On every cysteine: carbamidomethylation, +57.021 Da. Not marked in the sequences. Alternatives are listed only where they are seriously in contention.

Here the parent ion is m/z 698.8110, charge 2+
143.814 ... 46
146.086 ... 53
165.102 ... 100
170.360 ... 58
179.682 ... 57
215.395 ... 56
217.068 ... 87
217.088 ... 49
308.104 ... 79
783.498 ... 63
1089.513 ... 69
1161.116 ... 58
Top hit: FCEETGATPATGR
Estimated confidence: 60%
Neutral mass: 1395.607 Da
Fragment ions: b2 = 308.104 | y11 = 1089.513

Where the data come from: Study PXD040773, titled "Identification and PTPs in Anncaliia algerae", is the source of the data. Sample origin: Anncaliia algerae. The digesting enzyme was trypsin. Setup: Q Exactive HF, HCD.